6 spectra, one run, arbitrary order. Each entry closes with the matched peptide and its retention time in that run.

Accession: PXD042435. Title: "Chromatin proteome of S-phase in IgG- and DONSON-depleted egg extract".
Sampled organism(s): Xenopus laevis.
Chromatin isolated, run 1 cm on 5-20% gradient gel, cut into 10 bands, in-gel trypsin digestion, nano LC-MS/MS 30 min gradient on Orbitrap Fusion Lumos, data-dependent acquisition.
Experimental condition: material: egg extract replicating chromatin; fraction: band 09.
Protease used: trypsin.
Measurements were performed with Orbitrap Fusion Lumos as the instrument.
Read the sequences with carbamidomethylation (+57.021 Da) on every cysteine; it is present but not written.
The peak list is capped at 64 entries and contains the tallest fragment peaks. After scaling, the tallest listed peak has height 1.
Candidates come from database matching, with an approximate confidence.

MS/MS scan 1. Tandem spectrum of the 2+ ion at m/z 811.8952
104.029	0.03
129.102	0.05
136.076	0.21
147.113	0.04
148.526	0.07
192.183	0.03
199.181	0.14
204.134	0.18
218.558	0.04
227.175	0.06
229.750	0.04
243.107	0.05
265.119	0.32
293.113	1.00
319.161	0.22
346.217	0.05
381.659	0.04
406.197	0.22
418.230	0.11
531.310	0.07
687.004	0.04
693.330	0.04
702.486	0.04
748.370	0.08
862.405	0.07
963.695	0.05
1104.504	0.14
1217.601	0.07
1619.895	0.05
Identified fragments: 147.113 [y1 +K]; 204.134 [y2 +G]; 319.161 [y3 +D]; 418.230 [y4 +V]; 531.310 [y5 +L]; 748.370 [y7 +GC]; 862.405 [y8 +N]; 1104.504 [y10 +NQ]; 1217.601 [y11 +I]; 293.113 [b2 +YE]; 406.197 [b3 +I]; 129.102 [y1-H2O]; 265.119 [a2]; 199.181 [int. II-CO]; 227.175 [int. II]; 243.107 [int. NQ]; 136.076 [immonium Y]
Suggested sequence: YEIINQNGCLVDGK (99%)
Retention time: 20.5 min

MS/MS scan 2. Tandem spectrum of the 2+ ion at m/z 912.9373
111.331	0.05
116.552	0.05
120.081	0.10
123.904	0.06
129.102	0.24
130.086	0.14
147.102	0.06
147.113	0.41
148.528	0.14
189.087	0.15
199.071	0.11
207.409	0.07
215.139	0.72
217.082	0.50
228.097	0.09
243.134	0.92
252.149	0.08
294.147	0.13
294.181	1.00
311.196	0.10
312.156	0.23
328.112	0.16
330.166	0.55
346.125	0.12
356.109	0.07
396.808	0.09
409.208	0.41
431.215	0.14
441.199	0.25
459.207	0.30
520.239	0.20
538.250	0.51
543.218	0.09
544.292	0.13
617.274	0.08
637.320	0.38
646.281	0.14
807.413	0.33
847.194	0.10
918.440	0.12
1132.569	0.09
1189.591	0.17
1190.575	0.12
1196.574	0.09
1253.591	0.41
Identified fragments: 147.113 [y1 +K]; 294.181 [y2 +F]; 409.208 [y3 +D]; 538.250 [y4 +E]; 637.320 [y5 +V]; 1253.591 [y11]; 243.134 [b2 +LE]; 330.166 [b3 +S]; 459.207 [b4 +E]; 129.102 [y1-H2O]; 130.086 [y1-NH3]; 520.239 [y4-H2O]; 1132.569 [y10-CH4SO]; 1189.591 [y11-CH4SO]; 312.156 [b3-H2O]; 441.199 [b4-H2O]; 215.139 [a2]; 431.215 [a4]; 189.087 [int. ES-CO]; 199.071 [int. ES-H2O]; 217.082 [int. ES]; 328.112 [int. ESE-H2O]; 346.125 [int. ESE]; 120.081 [immonium F]
Suggested sequence: LESELGNM(+15.99)QGLVEDFK (99%)
Retention time: 22.8 min

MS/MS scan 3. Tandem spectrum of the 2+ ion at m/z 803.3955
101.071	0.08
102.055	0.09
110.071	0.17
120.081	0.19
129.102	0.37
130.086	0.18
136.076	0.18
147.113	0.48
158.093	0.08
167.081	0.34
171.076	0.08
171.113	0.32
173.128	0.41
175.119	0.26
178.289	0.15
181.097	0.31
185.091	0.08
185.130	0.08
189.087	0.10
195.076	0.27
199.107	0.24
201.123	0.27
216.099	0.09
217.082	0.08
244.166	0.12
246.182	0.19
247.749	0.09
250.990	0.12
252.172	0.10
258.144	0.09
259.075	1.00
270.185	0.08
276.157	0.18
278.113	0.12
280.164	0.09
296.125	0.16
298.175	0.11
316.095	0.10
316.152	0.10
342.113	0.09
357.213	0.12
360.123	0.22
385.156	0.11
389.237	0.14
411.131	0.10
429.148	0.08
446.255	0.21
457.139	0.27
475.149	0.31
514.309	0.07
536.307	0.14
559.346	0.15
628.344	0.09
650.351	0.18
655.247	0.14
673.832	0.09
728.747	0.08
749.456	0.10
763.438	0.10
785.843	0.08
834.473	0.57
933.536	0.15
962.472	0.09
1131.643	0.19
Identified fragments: 147.113 [y1 +K]; 276.157 [y2 +E]; 389.237 [y3 +L]; 536.307 [y4 +F]; 650.351 [y5 +N]; 763.438 [y6 +L]; 834.473 [y7 +A]; 933.536 [y8 +V]; 1131.643 [y10 +PT]; 259.075 [b2 +(-17.03)-QM(+15.99)]; 360.123 [b3 +T]; 475.149 [b4 +D]; 129.102 [y1-H2O]; 130.086 [y1-NH3]; 258.144 [y2-H2O]; 195.076 [b2-CH4SO]; 296.125 [b3-CH4SO]; 342.113 [b3-H2O]; 457.139 [b4-H2O]; 171.113 [int. VA]; 173.128 [int. TV-CO]; 181.097 [int. PT-H2O]; 185.130 [int. AL]; 189.087 [int. TD-CO]; 199.107 [int. PT]; 201.123 [int. TV]; 217.082 [int. TD]; 280.164 [int. PTV-H2O]; 298.175 [int. PTV]; 101.071 [immonium Q]; 102.055 [immonium E]; 120.081 [immonium F]
Suggested sequence: (-17.03)-QM(+15.99)TDPTVALNFLEK (99%)
Retention time: 25.3 min

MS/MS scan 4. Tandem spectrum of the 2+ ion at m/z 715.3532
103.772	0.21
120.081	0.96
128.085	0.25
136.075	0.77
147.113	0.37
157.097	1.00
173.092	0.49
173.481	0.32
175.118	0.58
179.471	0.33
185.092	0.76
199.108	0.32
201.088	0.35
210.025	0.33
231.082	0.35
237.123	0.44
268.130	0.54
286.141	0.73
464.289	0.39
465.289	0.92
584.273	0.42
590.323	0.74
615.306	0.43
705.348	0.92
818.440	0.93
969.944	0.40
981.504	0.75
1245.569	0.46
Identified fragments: 175.118 [y1 +R]; 590.323 [y5]; 705.348 [y6 +D]; 818.440 [y7 +I]; 981.504 [y8 +Y]; 185.092 [b2 +SP]; 286.141 [b3 +T]; 268.130 [b3-H2O]; 157.097 [a2]; 199.108 [int. PT]; 136.075 [immonium Y]
Suggested sequence: SPTYYIDTNSLR (99%)
Retention time: 21.1 min

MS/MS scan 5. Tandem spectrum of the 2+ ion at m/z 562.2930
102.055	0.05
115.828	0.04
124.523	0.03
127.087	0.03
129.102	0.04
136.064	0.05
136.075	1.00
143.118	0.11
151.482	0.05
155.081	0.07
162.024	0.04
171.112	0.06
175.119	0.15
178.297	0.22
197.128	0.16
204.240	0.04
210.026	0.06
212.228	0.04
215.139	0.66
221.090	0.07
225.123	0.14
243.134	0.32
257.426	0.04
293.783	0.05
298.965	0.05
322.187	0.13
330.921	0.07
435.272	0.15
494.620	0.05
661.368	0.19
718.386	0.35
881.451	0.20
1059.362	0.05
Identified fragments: 175.119 [y1 +R]; 322.187 [y2 +F]; 435.272 [y3 +L]; 661.368 [y5 +PE]; 718.386 [y6 +G]; 881.451 [y7 +Y]; 243.134 [b2 +EL]; 225.123 [b2-H2O]; 102.055 [a1]; 215.139 [a2]; 127.087 [int. GP-CO]; 155.081 [int. GP]; 221.090 [int. YG]; 136.075 [immonium Y]
Suggested sequence: ELYGPELFR (99%)
Retention time: 23.2 min

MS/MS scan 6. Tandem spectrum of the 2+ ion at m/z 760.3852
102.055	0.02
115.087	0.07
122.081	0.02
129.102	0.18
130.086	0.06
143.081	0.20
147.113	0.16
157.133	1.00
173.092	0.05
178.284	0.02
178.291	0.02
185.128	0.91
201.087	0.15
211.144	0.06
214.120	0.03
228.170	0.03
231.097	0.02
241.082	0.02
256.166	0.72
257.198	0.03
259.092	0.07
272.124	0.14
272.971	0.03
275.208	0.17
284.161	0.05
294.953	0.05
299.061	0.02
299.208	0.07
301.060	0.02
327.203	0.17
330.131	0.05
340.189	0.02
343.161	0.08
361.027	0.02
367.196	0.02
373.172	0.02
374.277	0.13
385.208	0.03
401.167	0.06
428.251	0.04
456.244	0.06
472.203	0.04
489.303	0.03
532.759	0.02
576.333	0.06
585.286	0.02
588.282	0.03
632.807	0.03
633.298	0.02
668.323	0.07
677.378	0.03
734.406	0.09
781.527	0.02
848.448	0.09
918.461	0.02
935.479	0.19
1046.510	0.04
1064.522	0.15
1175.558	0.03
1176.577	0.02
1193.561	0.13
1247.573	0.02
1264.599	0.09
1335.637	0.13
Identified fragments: 147.113 [y1 +K]; 275.208 [y2 +K]; 374.277 [y3 +V]; 489.303 [y4 +D]; 576.333 [y5 +S]; 677.378 [y6 +T]; 734.406 [y7 +G]; 848.448 [y8 +N]; 935.479 [y9 +S]; 1064.522 [y10 +E]; 532.759 [y10 2+]; 1193.561 [y11 +E]; 1264.599 [y12 +A]; 632.807 [y12 2+]; 1335.637 [y13 +A]; 668.323 [y13 2+]; 185.128 [b2 +AI]; 256.166 [b3 +A]; 327.203 [b4 +A]; 456.244 [b5 +E]; 585.286 [b6 +E]; 129.102 [y1-H2O]; 130.086 [y1-NH3]; 257.198 [y2-H2O]; 918.461 [y9-NH3]; 1046.510 [y10-H2O]; 1175.558 [y11-H2O]; 588.282 [y11-H2O 2+]; 1247.573 [y12-NH3]; 157.133 [a2]; 228.170 [a3]; 299.208 [a4]; 428.251 [a5]; 115.087 [int. AA-CO]; 143.081 [int. AA]; 173.092 [int. AE-CO]; 201.087 [int. AE]; 231.097 [int. EE-CO]; 241.082 [int. EE-H2O]; 259.092 [int. EE]; 272.124 [int. AAE]; 330.131 [int. AEE]; 385.208 [int. IAAE]; 401.167 [int. AAEE]; 102.055 [immonium E]
Suggested sequence: AIAAEESNGTSDVKK (99%)
Retention time: 12.8 min